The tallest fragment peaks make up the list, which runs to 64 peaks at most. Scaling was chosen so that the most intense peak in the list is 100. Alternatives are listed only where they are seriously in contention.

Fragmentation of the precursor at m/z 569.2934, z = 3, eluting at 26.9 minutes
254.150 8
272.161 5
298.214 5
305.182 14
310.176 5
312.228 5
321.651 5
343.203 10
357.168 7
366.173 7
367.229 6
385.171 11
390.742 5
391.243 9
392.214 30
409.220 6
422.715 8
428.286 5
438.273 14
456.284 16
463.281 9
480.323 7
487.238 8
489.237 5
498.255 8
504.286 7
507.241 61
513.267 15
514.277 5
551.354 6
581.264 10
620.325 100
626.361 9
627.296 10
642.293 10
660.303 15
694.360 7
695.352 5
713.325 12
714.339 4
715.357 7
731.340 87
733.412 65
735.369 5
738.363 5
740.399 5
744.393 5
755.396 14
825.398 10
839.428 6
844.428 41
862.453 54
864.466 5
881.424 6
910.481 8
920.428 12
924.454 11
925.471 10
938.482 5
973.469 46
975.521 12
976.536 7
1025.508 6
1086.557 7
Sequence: SMKPDTALEILDSTGK
Match confidence: 99%
Mods: none
Matched intensity: 66%
Backbone bonds with an ion: 9 of 15
Protein's organism: Myxococcus xanthus
Neutral mass: 1704.858 Da
Order not shown by the fragments: S1-M2, K3-T6, T14-K16
Peak identities: {"305.18": "y3", "321.65": "b6-18^2", "357.17": "b7-18^2", "366.17": "b7^2", "385.17": "internal-PDTA", "392.21": "y4", "422.72": "b8^2", "487.24": "b9^2", "489.24": "y5-18", "498.26": "internal-PDTAL", "507.24": "y5", "620.33": "y6", "627.30": "internal-PDTALE", "642.29": "b6-18", "660.30": "b6", "713.33": "b7-18", "731.34": "b7", "733.41": "y7", "744.39": "y14^2", "844.43": "b8", "862.45": "y8", "973.47": "b9", "1086.56": "b10"}

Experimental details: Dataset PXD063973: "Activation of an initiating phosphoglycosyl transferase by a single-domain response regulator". Sample source (organism): Myxococcus xanthus DK 1622. Conditions of this sample: strain: DK1622 background; material: cells. Proteolysis: trypsin. Acquired on Orbitrap Exploris 480 with HCD.